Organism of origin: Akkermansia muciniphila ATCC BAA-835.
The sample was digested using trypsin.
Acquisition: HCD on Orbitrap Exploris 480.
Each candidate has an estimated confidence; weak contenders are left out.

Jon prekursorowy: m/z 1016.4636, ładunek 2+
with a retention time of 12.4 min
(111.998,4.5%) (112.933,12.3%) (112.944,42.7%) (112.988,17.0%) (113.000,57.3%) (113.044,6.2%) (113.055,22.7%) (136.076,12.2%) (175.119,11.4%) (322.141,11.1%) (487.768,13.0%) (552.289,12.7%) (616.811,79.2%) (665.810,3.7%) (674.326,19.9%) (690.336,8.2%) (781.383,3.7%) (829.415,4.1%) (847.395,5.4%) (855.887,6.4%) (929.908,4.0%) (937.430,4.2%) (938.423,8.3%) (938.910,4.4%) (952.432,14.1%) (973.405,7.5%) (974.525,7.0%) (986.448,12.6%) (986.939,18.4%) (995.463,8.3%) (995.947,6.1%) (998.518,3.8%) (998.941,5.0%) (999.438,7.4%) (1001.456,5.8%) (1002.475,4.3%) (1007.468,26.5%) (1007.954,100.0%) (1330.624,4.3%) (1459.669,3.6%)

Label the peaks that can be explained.
175.119 is y1, 690.336 is y6, 974.525 is y8, 487.768 is y8++, 552.289 is y9++, 616.811 is y10++, 674.326 is y11++, 855.887 is y14++, 937.430 is y15++, 322.141 is b3, 829.415 is y7-NH3, 1330.624 is y11-NH3, 665.810 is y11-NH3++, 1459.669 is y12-NH3, 847.395 is y14-NH3++, 1007.468 is precursor-H2O++, 1007.954 is precursor-NH3++, 136.076 is Imm-Y

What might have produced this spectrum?
1) SAYYAEDEEKRQQMAGR	secure

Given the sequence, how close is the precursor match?
The calculated m/z comes out at 1016.4631, for an error of +0.5 ppm.

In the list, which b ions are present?
b3.